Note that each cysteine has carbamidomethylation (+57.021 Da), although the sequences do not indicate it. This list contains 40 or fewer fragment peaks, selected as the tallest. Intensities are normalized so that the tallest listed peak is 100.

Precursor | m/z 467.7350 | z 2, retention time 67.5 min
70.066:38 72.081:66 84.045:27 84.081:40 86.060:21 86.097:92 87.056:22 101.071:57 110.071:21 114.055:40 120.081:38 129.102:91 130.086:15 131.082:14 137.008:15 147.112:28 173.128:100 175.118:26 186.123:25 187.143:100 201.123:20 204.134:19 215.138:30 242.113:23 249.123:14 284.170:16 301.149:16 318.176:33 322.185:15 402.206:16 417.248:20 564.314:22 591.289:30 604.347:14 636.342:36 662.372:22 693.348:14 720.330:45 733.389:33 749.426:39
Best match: (ac)-AQEFVNGK
Match confidence: 99%
Error: -0.2 ppm; Matched intensity: 47%; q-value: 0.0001; Precursor neutral mass: 933.455 Da; Residues the ladder does not order: none
Peaks accounted for:
70.066 38 ?
72.081 66 V immonium
84.045 27 E-H2O immonium
84.081 40 K-NH3 immonium
86.060 21 a1+
86.097 92 ?
87.056 22 N immonium
101.071 57 Q immonium
110.071 21 ?
114.055 40 b1+
120.081 38 F immonium
129.102 91 y1-H2O+
130.086 15 y1-NH3+
131.082 14 ?
137.008 15 ?
147.112 28 y1+
173.128 100 ?
175.118 26 ?
186.123 25 y2-H2O+
187.143 100 ?
201.123 20 ?
204.134 19 y2+
215.138 30 ?
242.113 23 b2+
249.123 14 ?
284.170 16 ?
301.149 16 y3-NH3+
318.176 33 y3+
322.185 15 ?
402.206 16 y7-H2O++
417.248 20 y4+
564.314 22 y5+
591.289 30 ?
604.347 14 ?
636.342 36 ?
662.372 22 ?
693.348 14 y6+
720.330 45 ?
733.389 33 ?
749.426 39 ?

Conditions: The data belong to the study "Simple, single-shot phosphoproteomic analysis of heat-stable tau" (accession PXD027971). Species listed for the study: Macaca mulatta and Rattus norvegicus. Recorded for this sample: material: dorsolateral prefrontal cortex; time: 15.5 years of age; age group: young; extract: heat-stable fraction, total lysate (unenriched). Enzyme used for proteolysis: trypsin. These spectra were measured on Q Exactive.